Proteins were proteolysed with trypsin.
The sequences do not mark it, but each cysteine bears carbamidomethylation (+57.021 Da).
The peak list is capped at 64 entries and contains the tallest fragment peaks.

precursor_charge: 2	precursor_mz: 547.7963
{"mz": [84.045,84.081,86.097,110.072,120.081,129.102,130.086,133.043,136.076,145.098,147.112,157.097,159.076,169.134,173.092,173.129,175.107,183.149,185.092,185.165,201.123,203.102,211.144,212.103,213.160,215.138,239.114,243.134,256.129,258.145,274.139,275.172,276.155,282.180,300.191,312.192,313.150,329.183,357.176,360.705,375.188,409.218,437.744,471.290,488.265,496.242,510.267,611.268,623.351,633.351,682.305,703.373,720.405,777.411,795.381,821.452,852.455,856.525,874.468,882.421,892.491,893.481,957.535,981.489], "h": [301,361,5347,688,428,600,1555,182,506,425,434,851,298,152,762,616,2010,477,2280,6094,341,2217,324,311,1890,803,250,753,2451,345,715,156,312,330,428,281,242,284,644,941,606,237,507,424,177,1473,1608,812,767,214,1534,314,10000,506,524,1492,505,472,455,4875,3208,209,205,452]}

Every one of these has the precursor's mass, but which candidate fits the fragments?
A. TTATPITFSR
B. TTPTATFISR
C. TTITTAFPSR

A, that is, TTATPITFSR. Compare the matched b and y ions: 10 for A, 3 for B and 2 for C.

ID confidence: 99%
Ion assignments: 86.097 (imm(L/I)) | 120.081 (imm(F)) | 145.098 (int(TA-CO)) | 173.092 (int(TA)) | 175.107 (a2) | 183.149 (int(PI-CO)) | 185.092 (b2-H2O) | 203.102 (b2) | 211.144 (int(PI)) | 215.138 (int(IT)) | 256.129 (b3-H2O) | 274.139 (b3) | 312.192 (int(TPI)) | 357.176 (b4-H2O) | 360.705 (y6++) | 375.188 (b4) | 409.218 (y3) | 437.744 (y8-H2O++) | 488.265 (y9-H2O++) | 510.267 (y4) | 623.351 (y5) | 703.373 (y6-NH3) | 720.405 (y6) | 821.452 (y7) | 892.491 (y8)
Probable co-eluting peptide: LVSLADGYEK [z=2] - 147.112 (y1) | 213.160 (b2) | 276.155 (y2) | 300.191 (b3) | 496.242 (y4) | 611.268 (y5) | 682.305 (y6) | 882.421 (y8) | 981.489 (y9)